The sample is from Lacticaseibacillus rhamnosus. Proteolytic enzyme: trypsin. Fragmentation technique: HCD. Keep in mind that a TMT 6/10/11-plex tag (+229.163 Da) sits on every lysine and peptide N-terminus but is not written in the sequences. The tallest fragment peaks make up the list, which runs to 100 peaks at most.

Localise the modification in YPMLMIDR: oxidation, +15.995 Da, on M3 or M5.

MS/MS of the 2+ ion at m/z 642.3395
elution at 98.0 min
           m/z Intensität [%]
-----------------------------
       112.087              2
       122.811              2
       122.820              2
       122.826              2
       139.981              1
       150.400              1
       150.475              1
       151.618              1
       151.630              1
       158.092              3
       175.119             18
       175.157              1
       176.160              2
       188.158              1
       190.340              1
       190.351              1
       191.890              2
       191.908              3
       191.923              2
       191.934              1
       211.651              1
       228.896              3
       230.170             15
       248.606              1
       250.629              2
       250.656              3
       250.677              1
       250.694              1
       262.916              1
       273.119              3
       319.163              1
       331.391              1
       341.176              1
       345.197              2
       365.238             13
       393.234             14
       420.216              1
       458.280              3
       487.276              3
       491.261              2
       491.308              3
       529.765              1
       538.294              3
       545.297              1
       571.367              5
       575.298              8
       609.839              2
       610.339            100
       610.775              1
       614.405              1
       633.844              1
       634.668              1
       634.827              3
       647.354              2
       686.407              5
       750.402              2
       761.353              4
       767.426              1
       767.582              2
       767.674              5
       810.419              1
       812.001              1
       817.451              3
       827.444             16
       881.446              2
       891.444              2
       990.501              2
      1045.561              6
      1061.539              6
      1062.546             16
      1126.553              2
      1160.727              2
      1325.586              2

Assigned site M3: YPM[+15.9949]LMIDR. What is seen for y5 at 647.354 and b4 at 750.402 fits M3 and does not fit M5.

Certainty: 98%
Labelled peaks: {"175.119": "y1 +R", "647.354": "y5", "891.444": "y7 +PM[+15.9949]", "393.234": "b1 +Y", "750.402": "b4 +PM[+15.9949]L", "881.446": "b5 +M", "158.092": "y1-NH3", "273.119": "y2-NH3", "827.444": "y7-CH4SO", "686.407": "b4-CH4SO", "817.451": "b5-CH4SO", "1045.561": "b7-CH4SO", "365.238": "a1", "610.339": "precursor-CH4SO²⁺", "112.087": "imm(R-NH3)", "230.170": "tag ion"}